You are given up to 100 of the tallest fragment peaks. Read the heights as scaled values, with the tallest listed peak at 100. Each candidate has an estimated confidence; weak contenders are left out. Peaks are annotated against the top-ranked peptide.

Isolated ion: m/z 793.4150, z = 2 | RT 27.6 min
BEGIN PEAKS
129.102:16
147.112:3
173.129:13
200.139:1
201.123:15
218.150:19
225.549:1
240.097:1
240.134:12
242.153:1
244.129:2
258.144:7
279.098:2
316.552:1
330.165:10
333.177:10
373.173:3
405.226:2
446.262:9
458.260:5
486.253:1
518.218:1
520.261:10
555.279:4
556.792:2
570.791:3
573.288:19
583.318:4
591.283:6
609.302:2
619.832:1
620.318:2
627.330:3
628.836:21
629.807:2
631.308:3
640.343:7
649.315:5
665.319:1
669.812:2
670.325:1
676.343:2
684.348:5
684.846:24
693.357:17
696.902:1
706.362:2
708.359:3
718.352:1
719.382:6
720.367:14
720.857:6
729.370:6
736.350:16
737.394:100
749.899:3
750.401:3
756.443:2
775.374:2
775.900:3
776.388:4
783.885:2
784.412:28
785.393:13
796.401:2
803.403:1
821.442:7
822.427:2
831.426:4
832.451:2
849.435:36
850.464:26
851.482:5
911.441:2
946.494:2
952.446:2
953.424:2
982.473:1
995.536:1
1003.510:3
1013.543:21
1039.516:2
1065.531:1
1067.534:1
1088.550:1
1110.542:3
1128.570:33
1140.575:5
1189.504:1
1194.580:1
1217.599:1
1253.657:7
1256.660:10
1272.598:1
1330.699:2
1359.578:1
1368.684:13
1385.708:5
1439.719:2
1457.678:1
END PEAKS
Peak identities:
147.112	y1+
218.150	y2+
333.177	y3+
446.262	y4+
583.318	y5+
640.343	y6+
737.394	y7+
1013.543	y9+
1128.570	y10+
1256.660	y11+
628.836	y11++
1385.708	y12+
693.357	y12++
749.899	y13++
201.123	b2+
330.165	b3+
458.260	b4+
573.288	b5+
736.350	b6+
849.435	b7+
946.494	b8+
1003.510	b9+
1140.575	b10+
570.791	b10++
1253.657	b11+
627.330	b11++
1368.684	b12+
684.846	b12++
1439.719	b13+
720.367	b13++
129.102	y1-H2O+
200.139	y2-H2O+
719.382	y7-H2O+
995.536	y9-H2O+
619.832	y11-H2O++
620.318	y11-NH3++
684.348	y12-H2O++
555.279	b5-H2O+
831.426	b7-H2O+
173.129	a2+
708.359	a6+
821.442	a7+
784.412	prec-H2O++
240.134	EK-H2O internal
244.129	KD internal
258.144	EK internal
279.098	DY internal
373.173	EKD internal
405.226	LPGH internal
486.253	LEKD internal
750.401	y13++ M+1
Interpretation: SLEKDYLPGHLDAK
Confidence: very high
Other candidates: none found
Cleavages seen: 13 of 13 | Precursor neutral mass: 1584.815 Da | Order not fixed by the main ion series: none

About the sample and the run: Sample conditions: run type: standard. The fragments were produced by HCD. Source: synthetic peptides.